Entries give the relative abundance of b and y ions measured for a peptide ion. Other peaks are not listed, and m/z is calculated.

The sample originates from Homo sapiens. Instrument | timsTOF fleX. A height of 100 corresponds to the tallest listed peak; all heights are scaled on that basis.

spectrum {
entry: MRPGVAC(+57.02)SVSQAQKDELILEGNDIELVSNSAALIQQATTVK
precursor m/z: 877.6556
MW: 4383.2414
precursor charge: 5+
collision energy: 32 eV
│ mass │ Relative │ annotation │
│ 444.761 │ 24 │ y8²⁺ │
│ 448.277 │ 49 │ y4 │
│ 622.797 │ 74 │ b12²⁺ │
│ 775.431 │ 51 │ y7 │
│ 886.991 │ 86 │ y17²⁺ │
│ 888.515 │ 9 │ y8 │
│ 929.451 │ 100 │ b17²⁺ │
│ 1001.599 │ 27 │ y9 │
│ 1042.535 │ 9 │ b19²⁺ │
│ 1045.492 │ 39 │ b10 │
│ 1086.579 │ 74 │ y21²⁺ │
}

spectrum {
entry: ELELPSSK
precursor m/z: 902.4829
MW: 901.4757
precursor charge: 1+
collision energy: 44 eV
│ mass │ Relative │ annotation │
│ 418.230 │ 45 │ y4 │
│ 531.314 │ 78 │ y5 │
│ 582.313 │ 62 │ b5 │
│ 660.356 │ 100 │ y6 │
│ 756.377 │ 10 │ b7 │
}

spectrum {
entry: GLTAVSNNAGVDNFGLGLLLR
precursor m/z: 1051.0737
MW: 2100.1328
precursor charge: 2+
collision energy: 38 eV
│ mass │ Relative │ annotation │
│ 288.203 │ 44 │ y2 │
│ 401.287 │ 96 │ y3 │
│ 529.298 │ 40 │ b6 │
│ 571.393 │ 27 │ y5 │
│ 684.477 │ 33 │ y6 │
│ 741.498 │ 66 │ y7 │
│ 757.384 │ 60 │ b8 │
│ 828.421 │ 50 │ b9 │
│ 984.511 │ 58 │ b11 │
│ 1002.609 │ 12 │ y9 │
│ 1099.538 │ 46 │ b12 │
│ 1117.636 │ 100 │ y10 │
│ 1659.881 │ 47 │ y16 │
}

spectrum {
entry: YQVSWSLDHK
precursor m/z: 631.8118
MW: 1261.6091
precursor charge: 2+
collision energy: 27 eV
│ mass │ Relative │ annotation │
│ 284.172 │ 65 │ y2 │
│ 292.129 │ 86 │ b2 │
│ 391.198 │ 65 │ b3 │
│ 399.199 │ 66 │ y3 │
│ 478.230 │ 84 │ b4 │
│ 599.315 │ 56 │ y5 │
│ 785.394 │ 40 │ y6 │
│ 872.426 │ 100 │ y7 │
│ 971.495 │ 82 │ y8 │
│ 979.452 │ 23 │ b8 │
│ 1099.553 │ 49 │ y9 │
}

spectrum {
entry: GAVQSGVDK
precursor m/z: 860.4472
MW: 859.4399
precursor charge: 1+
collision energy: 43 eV
│ mass │ Relative │ annotation │
│ 356.193 │ 34 │ b4 │
│ 418.230 │ 57 │ y4 │
│ 443.225 │ 91 │ b5 │
│ 500.246 │ 53 │ b6 │
│ 505.262 │ 100 │ y5 │
│ 599.315 │ 96 │ b7 │
│ 633.320 │ 31 │ y6 │
│ 714.342 │ 77 │ b8 │
│ 732.389 │ 51 │ y7 │
}

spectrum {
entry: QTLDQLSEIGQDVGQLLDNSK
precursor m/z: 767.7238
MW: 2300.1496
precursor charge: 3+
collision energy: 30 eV
│ mass │ Relative │ annotation │
│ 343.198 │ 70 │ b3 │
│ 348.188 │ 52 │ y3 │
│ 437.735 │ 77 │ y8²⁺ │
│ 458.225 │ 50 │ b4 │
│ 463.215 │ 79 │ y4 │
│ 544.783 │ 88 │ y10²⁺ │
│ 576.299 │ 25 │ y5 │
│ 586.283 │ 53 │ b5 │
│ 637.323 │ 100 │ y12²⁺ │
│ 689.383 │ 51 │ y6 │
│ 693.865 │ 38 │ y13²⁺ │
│ 699.367 │ 83 │ b6 │
│ 786.399 │ 43 │ b7 │
│ 801.902 │ 81 │ y15²⁺ │
│ 817.441 │ 35 │ y7 │
│ 858.444 │ 28 │ y16²⁺ │
│ 874.463 │ 51 │ y8 │
│ 915.442 │ 45 │ b8 │
│ 973.531 │ 33 │ y9 │
│ 1028.526 │ 36 │ b9 │
│ 1036.529 │ 60 │ y19²⁺ │
│ 1085.547 │ 29 │ b10 │
│ 1088.558 │ 23 │ y10 │
│ 1213.606 │ 21 │ b11 │
│ 1273.638 │ 46 │ y12 │
│ 1328.633 │ 49 │ b12 │
│ 1386.722 │ 21 │ y13 │
}

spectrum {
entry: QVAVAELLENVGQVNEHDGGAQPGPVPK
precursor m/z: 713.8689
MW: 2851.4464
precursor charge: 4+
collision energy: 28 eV
│ mass │ Relative │ annotation │
│ 297.684 │ 90 │ y6²⁺ │
│ 594.361 │ 10 │ y6 │
│ 598.320 │ 81 │ b6 │
│ 701.839 │ 45 │ y14²⁺ │
│ 711.404 │ 66 │ b7 │
│ 824.488 │ 59 │ b8 │
│ 843.913 │ 100 │ y17²⁺ │
│ 893.448 │ 59 │ y18²⁺ │
│ 950.469 │ 63 │ y19²⁺ │
│ 1014.990 │ 85 │ y20²⁺ │
│ 1067.573 │ 42 │ b10 │
}